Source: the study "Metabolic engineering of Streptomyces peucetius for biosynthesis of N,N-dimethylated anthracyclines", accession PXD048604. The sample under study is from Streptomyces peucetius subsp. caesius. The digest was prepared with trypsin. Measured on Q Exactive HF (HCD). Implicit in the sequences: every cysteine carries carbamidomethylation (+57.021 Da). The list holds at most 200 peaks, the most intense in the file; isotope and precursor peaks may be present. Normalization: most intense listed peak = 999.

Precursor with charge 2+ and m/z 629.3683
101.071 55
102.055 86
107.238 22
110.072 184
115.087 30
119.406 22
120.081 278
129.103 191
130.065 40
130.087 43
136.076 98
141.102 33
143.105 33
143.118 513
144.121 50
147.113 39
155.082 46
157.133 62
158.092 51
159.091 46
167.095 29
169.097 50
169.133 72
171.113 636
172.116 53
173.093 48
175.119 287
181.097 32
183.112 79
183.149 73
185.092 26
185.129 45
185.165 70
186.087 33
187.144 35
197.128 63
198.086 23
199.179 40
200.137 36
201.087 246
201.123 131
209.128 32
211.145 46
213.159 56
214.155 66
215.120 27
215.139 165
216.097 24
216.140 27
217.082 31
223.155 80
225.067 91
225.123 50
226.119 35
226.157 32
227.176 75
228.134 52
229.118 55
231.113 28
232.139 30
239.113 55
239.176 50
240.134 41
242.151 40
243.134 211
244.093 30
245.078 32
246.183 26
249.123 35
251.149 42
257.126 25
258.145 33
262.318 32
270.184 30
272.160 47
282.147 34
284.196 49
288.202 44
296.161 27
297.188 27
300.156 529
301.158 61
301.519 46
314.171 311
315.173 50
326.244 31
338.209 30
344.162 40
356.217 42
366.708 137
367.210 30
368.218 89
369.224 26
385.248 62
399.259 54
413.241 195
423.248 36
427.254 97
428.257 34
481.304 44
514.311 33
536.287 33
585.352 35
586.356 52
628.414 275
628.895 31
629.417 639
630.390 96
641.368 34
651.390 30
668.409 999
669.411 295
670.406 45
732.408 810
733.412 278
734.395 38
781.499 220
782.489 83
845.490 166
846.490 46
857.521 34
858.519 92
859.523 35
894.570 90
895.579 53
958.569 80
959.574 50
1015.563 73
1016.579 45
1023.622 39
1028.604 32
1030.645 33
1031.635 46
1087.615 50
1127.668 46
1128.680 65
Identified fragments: 175.119 y1 +R, 288.202 y2 +L, 536.287 y4 +M[+15.9949]T, 732.408 y6 +PV, 366.708 y6²⁺, 845.490 y7 +L, 423.248 y7²⁺, 958.569 y8 +L, 1087.615 y9 +E, 171.113 b2 +VA, 300.156 b3 +E, 413.241 b4 +L, 158.092 y1-NH3, 668.409 y6-CH4SO, 781.499 y7-CH4SO, 1023.622 y9-CH4SO, 282.147 b3-H2O, 143.118 a2, 272.160 a3, 385.248 a4, 296.161 internal-AEL-H2O, 314.171 internal-AEL, 338.209 internal-ELL-H2O, 344.162 internal-PVM[+15.9949], 356.217 internal-ELL, 427.254 internal-AELL, 102.055 imm. E, 144.121 a2 M+1, 172.116 b2 M+1, 301.158 b3 M+1, 315.173 internal-AEL M+1, 367.210 y6²⁺ M+1, 428.257 internal-AELL M+1, 669.411 y6-CH4SO M+1, 733.412 y6 M+1, 846.490 y7 M+1, 959.574 y8 M+1
Rank 1: VAELLPVM[+15.9949]TLR
Assignment confidence: 0.99
PTMs: oxidation on M8 | Formula: C56H100N14O16S | Theoretical neutral mass: 1256.7162 Da | Precursor error: +4.6 ppm | Matched intensity: 50% | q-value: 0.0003 | Organism: Streptomyces peucetius | Measured neutral mass: 1256.722 Da